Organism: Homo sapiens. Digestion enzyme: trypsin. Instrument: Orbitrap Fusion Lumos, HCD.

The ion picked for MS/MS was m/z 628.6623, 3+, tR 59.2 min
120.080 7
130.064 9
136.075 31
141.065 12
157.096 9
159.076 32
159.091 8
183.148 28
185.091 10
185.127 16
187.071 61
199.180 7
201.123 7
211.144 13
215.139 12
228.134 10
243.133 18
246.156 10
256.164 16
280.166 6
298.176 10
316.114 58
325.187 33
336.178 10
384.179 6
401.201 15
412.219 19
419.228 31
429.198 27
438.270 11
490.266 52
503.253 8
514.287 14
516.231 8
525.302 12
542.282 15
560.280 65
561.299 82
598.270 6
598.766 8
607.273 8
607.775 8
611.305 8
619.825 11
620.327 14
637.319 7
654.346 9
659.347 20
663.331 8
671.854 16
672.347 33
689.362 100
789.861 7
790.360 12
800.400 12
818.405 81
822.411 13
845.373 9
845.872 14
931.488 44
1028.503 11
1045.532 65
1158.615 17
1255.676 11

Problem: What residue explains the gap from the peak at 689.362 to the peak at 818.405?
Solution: The residue matching the gap of 129.043 is glutamate (E), residue mass 129.043.

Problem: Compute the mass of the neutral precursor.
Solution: The expression (m/z − 1.00728) × 3 evaluates to 1882.965 Da.

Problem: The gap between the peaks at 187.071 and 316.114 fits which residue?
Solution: Gap: 129.043 | Match: glutamate (E) | Residue mass: 129.043

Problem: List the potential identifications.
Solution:
- GEELLSPLNLEQAAYAR[+10.0083]: almost certain

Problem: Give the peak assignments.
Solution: immonium Y 136.075; SP-CO internal 157.096; a2+ 159.076; PL-CO internal 183.148; SP internal 185.091; y1+ 185.127; b2+ 187.071; LS internal 201.123; PL internal 211.144; EL-CO internal 215.139; LN internal 228.134; EL internal 243.133; y2+ 256.164; LSP-H2O internal 280.166; LSP internal 298.176; b3+ 316.114; PLN internal 325.187; a4+ 401.201; SPLN internal 412.219; y3+ 419.228; b4+ 429.198; PLNL internal 438.270; y4+ 490.266; a5+ 514.287; b5+ 542.282; y5+ 561.299; b6-H2O+ 611.305; y11-NH3++ 619.825; y11-NH3++ 13C 620.327; y12++ 671.854; y6+ 689.362; y7-H2O+ 800.400; y7+ 818.405; y8+ 931.488; y9-NH3+ 1028.503; y9+ 1045.532; y10+ 1158.615; y11+ 1255.676

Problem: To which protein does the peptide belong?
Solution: Unconventional myosin-Ic (MYO1C, O00159), residues 362 to 378.